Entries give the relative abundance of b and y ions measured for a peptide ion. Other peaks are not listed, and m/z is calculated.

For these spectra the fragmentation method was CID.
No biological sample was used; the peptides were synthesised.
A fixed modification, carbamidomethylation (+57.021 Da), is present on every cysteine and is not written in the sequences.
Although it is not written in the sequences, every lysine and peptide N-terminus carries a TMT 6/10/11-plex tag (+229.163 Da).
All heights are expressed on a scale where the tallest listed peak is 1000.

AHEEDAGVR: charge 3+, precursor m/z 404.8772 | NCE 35
175.119;230 [y1+]  219.637;290 [b2++]  259.140;50 [y5++]  274.187;80 [y2+]  284.158;590 [b3++]  301.207;160 [b1+]  323.661;10 [y6++]  331.209;430 [y3+]  348.679;680 [b4++]  388.183;70 [y7++]
406.193;20 [b5++]  438.266;1000 [b2+]  441.711;200 [b6++]  456.712;40 [y8++]  470.222;200 [b7++]  517.273;670 [y5+]  519.756;160 [b8++]  567.309;80 [b3+]  646.315;300 [y6+]  696.351;10 [b4+]
775.358;80 [y7+]

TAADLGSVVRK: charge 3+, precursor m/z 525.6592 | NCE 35
331.218;40 [b1+]  365.760;10 [y4++]  376.276;120 [y1+]  402.255;30 [b2+]  437.787;20 [y6++]  473.292;50 [b3+]  494.329;900 [y7++]  551.843;30 [y8++]  587.361;60 [y9++]  588.319;1000 [b4+]
600.351;40 [b10++]  622.880;60 [y10++]  631.445;20 [y3+]  701.403;90 [b5+]  758.425;40 [b6+]  845.457;40 [b7+]  944.525;20 [b8+]

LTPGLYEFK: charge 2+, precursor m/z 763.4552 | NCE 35
343.254;300 [b1+]  376.276;110 [y1+]  444.302;480 [b2+]  523.344;270 [y2+]  541.808;40 [y7++]  592.332;90 [y8++]  598.376;30 [b4+]  652.387;110 [y3+]  711.460;100 [b5+]  815.450;180 [y4+]
874.524;80 [b6+]  928.534;40 [y5+]  985.556;80 [y6+]  1003.566;200 [b7+]  1082.608;1000 [y7+]  1150.635;60 [b8+]  1183.656;330 [y8+]

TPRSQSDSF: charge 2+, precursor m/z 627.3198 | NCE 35
253.118;10 [y2+]  331.218;50 [b1+]  336.206;10 [b4++]  400.235;10 [b5++]  443.751;20 [b6++]  501.264;1000 [b7++]  544.780;90 [b8++]  583.236;10 [y5+]  584.372;20 [b3+]  671.404;20 [b4+]
923.422;90 [y8+]

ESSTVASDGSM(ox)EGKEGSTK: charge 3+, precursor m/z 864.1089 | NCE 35
359.213;81 [b1+]  376.276;81 [y1+]  446.245;47 [b2+]  477.323;47 [y2+]  533.277;47 [b3+]  554.342;35 [y6++]  564.355;35 [y3+]  582.853;500 [y7++]  621.377;267 [y4+]  634.325;105 [b4+]
647.374;93 [y8++]  720.892;23 [y9++]  733.393;221 [b5+]  750.419;128 [y5+]  764.408;47 [y10++]  792.919;826 [y11++]  804.430;174 [b6+]  850.432;58 [y12++]  891.462;70 [b7+]  893.948;58 [y13++]
920.954;93 [b14++]  929.467;93 [y14++]  979.001;58 [y15++]  985.475;244 [b15++]  1006.489;1000 [b8+]  1013.986;47 [b16++]  1029.525;70 [y16++]  1057.502;35 [b17++]  1063.510;35 [b9+]  1073.041;81 [y17++]
1107.677;70 [y6+]  1116.557;93 [y18++]  1150.542;47 [b10+]  1164.699;58 [y7+]  1293.741;23 [y8+]  1297.578;12 [b11+]  1426.620;116 [b12+]  1584.830;12 [y11+]

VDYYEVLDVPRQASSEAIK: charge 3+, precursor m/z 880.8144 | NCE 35
329.239;30 [b1+]  376.276;80 [y1+]  444.266;150 [b2+]  489.360;30 [y2+]  560.397;70 [y3+]  607.329;50 [b3+]  609.854;30 [y9++]  658.380;120 [y10++]  689.440;20 [y4+]  707.914;1000 [y11++]
765.428;50 [y12++]  770.392;50 [b4+]  776.472;30 [y5+]  789.922;20 [b11++]  821.970;40 [y13++]  853.951;30 [b12++]  863.504;40 [y6+]  899.435;120 [b5+]  934.541;40 [y7+]  936.025;30 [y15++]
998.503;80 [b6+]  1017.557;70 [y16++]  1041.023;70 [b16++]  1062.599;40 [y8+]  1076.542;100 [b17++]  1099.089;210 [y17++]  1111.587;50 [b7+]  1133.084;60 [b18++]  1156.602;160 [y18++]  1226.614;580 [b8+]
1315.753;20 [y10+]  1325.683;70 [b9+]  1414.822;20 [y11+]